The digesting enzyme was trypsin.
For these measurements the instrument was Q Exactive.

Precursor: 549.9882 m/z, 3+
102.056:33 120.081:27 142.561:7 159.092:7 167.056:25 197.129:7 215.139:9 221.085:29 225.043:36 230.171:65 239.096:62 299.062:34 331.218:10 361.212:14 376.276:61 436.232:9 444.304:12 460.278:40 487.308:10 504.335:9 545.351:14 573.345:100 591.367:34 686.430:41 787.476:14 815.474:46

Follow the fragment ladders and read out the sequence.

Neutral mass 1646.943 Da (precursor m/z 549.9882, 3+).

y ions read from the C-terminal end; the starting point is water plus a proton (19.018):
y1 376.276: +357.258 = K(+229.16)
y2 504.335: +128.059 = Q
y3 591.367: +87.032 = S
From the end of the y ladder to the whole peptide (MH+): 1056.58 = residues not identified by this step

b series, reading in from the N-terminus, initial value a proton (1.007):
b1 331.218: +330.211 = T with the terminal +229.16
b2 444.304: +113.086 = L/I
b3 573.345: +129.041 = E
b4 686.430: +113.085 = L/I
b5 815.474: +129.044 = E

Given the precursor mass, the b ion at 815.474 and the y ion at 591.367 break bonds that are 242.12 apart: a gap that could be E + L/I, or N + Q

That gives [+229.1629]-TLELE[242.12]SQK[+229.1629]; these steps do not settle the rest. L stands for leucine or isoleucine, which have the same mass.

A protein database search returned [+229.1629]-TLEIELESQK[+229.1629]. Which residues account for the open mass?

242.12 = LE (calculated 242.127)
Its calculated mass is 1646.950 Da, and the precursor gives 1646.943.

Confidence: 0.99
Annotated peaks: y1 = 376.276, y2 = 504.335, y3 = 591.367, b1 = 331.218, b2 = 444.304, b3 = 573.345, b4 = 686.430, b5 = 815.474, y2-NH3 = 487.308, a3 = 545.351, a5 = 787.476, imm E = 102.056, intact tag = 230.171